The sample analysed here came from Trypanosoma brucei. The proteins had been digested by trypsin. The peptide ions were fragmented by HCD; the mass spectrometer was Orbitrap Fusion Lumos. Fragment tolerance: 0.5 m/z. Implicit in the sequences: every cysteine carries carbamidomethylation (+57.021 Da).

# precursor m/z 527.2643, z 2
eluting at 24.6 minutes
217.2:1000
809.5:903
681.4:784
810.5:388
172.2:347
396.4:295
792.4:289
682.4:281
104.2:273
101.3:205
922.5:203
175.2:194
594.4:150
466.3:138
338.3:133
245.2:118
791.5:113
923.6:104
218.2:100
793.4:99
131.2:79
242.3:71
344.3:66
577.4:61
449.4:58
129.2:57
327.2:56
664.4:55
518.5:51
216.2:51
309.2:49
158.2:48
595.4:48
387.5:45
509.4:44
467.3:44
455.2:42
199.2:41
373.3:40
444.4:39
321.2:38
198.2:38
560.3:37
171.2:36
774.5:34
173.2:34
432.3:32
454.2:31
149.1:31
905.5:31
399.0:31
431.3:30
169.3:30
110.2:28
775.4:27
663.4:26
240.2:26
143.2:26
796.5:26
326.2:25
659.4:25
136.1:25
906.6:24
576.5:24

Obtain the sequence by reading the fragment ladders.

The precursor m/z of 527.2643 at charge 2+ translates to a neutral mass of 1052.514 Da.

y ladder as read from the C-terminus, with water plus a proton (19.018) as the base:
y1 175.2: +156.2 = R
y2 338.3: +163.1 = Y
y3 466.3: +128.0 = K/Q
y4 594.4: +128.1 = K/Q
y5 681.4: +87.0 = S
y6 809.5: +128.1 = K/Q
y7 922.5: +113.0 = L/I
Final y -> MH+: 131.0 = M

From the N-terminus, the b series, with one proton (1.007) as its origin:
b2 245.2: +244.2 = maybe D + E, or F + P, or L/I + M, or M(+15.99) + P; order not shown
b3 373.3: +128.1 = K/Q

Matched peptide: MLQSQQYR. Calculated mass: 1052.507 Da. The mass differences alone cannot distinguish L from I or K from Q.

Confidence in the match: near certain, 99%
Fragment ions: imm. Y = 136.1, y1-NH3 = 158.2, y1 = 175.2, a2 = 217.2, b2 = 245.2, y2-NH3 = 321.2, y2 = 338.3, b3 = 373.3, y6-H2O²⁺ = 396.4, a4 = 432.3, y3-NH3 = 449.4, y3 = 466.3, y3 M+1 = 467.3, a5 = 560.3, y4-NH3 = 577.4, y4 = 594.4, y4 M+1 = 595.4, y5-H2O = 663.4, y5-NH3 = 664.4, y5 = 681.4, y5 M+1 = 682.4, y6-H2O = 791.5, y6-NH3 = 792.4, y6-NH3 M+1 = 793.4, y6 = 809.5, y6 M+1 = 810.5, y7-NH3 = 905.5, y7 = 922.5, y7 M+1 = 923.6